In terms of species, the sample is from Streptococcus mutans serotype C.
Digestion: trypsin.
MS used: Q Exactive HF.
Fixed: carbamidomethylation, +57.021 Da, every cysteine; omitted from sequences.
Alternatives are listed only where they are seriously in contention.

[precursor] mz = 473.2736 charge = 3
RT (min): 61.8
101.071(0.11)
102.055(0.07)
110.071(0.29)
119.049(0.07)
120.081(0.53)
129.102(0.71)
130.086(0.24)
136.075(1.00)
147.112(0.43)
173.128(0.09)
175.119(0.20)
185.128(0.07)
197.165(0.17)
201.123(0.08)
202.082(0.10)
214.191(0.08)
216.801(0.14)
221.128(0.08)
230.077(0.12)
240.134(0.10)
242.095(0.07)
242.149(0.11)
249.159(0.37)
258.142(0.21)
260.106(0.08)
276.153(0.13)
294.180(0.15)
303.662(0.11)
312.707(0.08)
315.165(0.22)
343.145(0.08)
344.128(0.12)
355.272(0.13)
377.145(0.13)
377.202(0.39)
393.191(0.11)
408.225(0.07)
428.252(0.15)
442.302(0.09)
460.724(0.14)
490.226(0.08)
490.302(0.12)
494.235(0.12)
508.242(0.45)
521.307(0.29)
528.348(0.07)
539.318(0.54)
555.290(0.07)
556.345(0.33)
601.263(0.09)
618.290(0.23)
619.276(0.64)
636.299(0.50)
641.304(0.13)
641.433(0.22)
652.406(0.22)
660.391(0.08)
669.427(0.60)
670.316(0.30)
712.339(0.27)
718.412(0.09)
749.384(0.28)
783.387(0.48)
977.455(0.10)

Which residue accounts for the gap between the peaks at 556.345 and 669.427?
Here the gap is 113.082, a match for leucine or isoleucine (L/I) with its residue mass of 113.084.

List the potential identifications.
KIISNLLQMTEK
Confidence: 99%

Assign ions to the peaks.
101.071 imm(Q), 102.055 imm(E), 129.102 y1-H2O, 130.086 y1-NH3, 147.112 y1, 173.128 int(IS-CO), 201.123 int(IS), 202.082 int(SN), 214.191 a2, 242.149 int(LQ), 258.142 y2-H2O, 260.106 int(QM), 276.153 y2, 315.165 int(ISN), 355.272 b3, 377.202 y3, 428.252 int(IISN), 442.302 b4, 490.226 y4-H2O, 508.242 y4, 521.307 b9^2+, 528.348 a5, 539.318 b5-NH3, 556.345 b5, 618.290 y5-H2O, 619.276 y5-NH3, 636.299 y5, 641.433 a6, 652.406 b6-NH3, 669.427 b6, 749.384 y6
Further peaks fit a co-eluting peptide: KITFLDTPGHAAFTSMR (4+, m/z 474.00): 175.119 y1, 393.191 y3, 490.302 b4, 494.235 y4, 641.304 y5, 712.339 y6, 718.412 b6, 977.455 y9